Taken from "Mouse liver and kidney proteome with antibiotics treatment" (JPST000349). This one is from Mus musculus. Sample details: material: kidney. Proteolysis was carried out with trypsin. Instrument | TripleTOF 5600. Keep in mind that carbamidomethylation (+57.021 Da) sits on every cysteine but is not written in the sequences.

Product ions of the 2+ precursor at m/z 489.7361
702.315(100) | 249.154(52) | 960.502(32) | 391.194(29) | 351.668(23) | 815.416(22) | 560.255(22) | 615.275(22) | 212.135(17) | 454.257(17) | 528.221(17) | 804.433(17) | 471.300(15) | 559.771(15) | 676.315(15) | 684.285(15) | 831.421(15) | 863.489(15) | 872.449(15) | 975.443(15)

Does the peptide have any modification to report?
The answer is no.

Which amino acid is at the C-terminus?
Arginine, symbol R.

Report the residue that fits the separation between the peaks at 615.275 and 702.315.
The gap amounts to 87.040; the matching residue is serine (S) at residue mass 87.032.

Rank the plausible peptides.
YLSSHSER [almost certain, 99%]

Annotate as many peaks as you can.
[(391.194, "y3"), (615.275, "y5"), (702.315, "y6"), (351.668, "y6^2"), (815.416, "y7")]

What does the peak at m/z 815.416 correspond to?
m/z 815.416: y7, the last 7 residues (LSSHSER), charge 1+.